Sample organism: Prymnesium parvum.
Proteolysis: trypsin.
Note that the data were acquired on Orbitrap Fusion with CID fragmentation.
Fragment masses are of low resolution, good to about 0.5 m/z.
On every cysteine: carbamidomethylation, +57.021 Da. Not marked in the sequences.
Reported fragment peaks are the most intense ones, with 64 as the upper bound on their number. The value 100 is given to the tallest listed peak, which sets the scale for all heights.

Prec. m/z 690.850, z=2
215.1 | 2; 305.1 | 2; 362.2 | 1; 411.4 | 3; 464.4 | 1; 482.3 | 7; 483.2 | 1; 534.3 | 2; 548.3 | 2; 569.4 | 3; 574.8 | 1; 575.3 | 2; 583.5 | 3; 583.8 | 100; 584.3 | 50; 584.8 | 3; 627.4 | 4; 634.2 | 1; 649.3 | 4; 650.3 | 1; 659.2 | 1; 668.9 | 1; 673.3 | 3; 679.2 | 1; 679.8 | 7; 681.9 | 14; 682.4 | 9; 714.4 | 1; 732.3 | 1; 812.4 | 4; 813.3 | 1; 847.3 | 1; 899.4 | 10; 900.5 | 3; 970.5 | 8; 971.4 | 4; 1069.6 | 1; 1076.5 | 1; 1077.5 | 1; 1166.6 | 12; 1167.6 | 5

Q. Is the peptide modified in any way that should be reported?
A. No, there is none to report.

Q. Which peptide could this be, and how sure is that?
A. {"LTPVASYDTAGSAK": "99%"}

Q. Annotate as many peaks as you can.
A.
215.1 b2
411.4 b4
482.3 b5
483.2 b5 iso1
534.3 y6
569.4 b6
583.8 y12(2+)
649.3 y7
650.3 y7 iso1
681.9 precursor-H2O(2+)
714.4 b7-H2O
812.4 y8
813.3 y8 iso1
899.4 y9
900.5 y9 iso1
970.5 y10
971.4 y10 iso1
1166.6 y12
1167.6 y12 iso1

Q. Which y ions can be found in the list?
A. y6, y7, y8, y9, y10 and y12.

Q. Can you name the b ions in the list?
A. b2, b4, b5 and b6.

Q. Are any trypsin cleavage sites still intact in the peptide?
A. No missed cleavages.